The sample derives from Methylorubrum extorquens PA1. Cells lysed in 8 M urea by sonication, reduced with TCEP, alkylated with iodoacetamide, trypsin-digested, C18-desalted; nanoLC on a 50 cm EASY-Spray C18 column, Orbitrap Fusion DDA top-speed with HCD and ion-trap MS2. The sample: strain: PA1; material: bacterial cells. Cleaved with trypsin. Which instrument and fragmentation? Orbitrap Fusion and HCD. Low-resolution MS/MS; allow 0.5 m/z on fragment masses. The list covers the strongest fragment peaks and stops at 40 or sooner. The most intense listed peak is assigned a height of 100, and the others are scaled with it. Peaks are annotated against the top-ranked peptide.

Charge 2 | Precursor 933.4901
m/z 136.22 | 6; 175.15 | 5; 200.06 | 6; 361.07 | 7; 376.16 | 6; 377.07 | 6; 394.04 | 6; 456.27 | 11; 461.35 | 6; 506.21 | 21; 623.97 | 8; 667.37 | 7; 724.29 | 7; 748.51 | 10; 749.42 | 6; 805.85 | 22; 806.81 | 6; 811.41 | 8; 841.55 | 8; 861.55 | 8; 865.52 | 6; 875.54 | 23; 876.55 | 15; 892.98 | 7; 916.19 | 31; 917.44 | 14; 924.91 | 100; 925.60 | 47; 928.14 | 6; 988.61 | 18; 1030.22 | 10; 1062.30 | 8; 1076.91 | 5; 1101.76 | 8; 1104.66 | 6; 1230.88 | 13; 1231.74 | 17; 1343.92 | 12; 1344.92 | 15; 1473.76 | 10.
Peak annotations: prec-H2O 2+ = 924.91, y8 = 875.54, y14 2+ = 805.85, b4-NH3 = 506.21, y9 = 988.61, y8 M+1 = 876.55, y11 = 1230.88, y12 = 1343.92, y4-H2O = 456.27, b6-NH3 = 748.51, y10 = 1101.76, b7-NH3 = 861.55, y3 = 361.07, b3-NH3 = 377.07, b3 = 394.04, b3-H2O = 376.16, b6-NH3 M+1 = 749.42, y1 = 175.15
Assignment: QQHEIELIASENIVSR (99%)
Mods: none | Formula: C79H132N24O28 | Calculated mass: 1864.9643 Da | Backbone bonds with an ion: 9 of 15 | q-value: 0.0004 | Protein match: Serine hydroxymethyltransferase (glyA, A9VYW6) | Order not fixed by the main ion series: A9-I13, V14-S15